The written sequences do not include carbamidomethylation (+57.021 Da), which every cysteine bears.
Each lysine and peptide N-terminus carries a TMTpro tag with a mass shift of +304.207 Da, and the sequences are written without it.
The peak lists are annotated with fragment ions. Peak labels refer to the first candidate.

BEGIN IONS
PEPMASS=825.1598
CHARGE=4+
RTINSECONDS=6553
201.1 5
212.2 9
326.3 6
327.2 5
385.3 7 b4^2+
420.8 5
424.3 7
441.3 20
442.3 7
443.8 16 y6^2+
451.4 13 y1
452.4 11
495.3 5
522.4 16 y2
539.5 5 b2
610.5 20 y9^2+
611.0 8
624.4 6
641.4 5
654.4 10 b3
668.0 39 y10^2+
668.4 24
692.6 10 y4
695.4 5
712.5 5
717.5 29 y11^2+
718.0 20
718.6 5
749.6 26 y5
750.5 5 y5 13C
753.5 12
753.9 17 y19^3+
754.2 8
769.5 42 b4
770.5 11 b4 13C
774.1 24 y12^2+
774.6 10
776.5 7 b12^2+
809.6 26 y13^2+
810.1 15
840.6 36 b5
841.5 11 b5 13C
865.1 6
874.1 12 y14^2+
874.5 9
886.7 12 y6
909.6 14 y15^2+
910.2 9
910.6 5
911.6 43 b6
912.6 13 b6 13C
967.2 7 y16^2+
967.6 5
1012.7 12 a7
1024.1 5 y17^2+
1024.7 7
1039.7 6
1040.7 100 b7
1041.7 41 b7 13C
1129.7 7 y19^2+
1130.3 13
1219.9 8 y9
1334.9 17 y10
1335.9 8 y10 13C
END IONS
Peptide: FSDDAAEPNNDAEALVN[Deamidated]GFEHGGLAK, almost certain
Calculated monoisotopic mass: 3296.6083 Da
Explained intensity: 72%
Cleavages seen: 20 of 25
Protein match: Protein bicaudal D homolog 2 (BICD2, Q8TD16)
Position in protein: 285-310
Residues whose order the peaks leave open: F1-S2, P8-N9, G18-E20, G23-L24

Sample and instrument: This sample is of Homo sapiens origin. The digestion used trypsin. Instrument and fragmentation method: Orbitrap Eclipse, HCD. Fragment masses are of low resolution, good to about 0.5 m/z.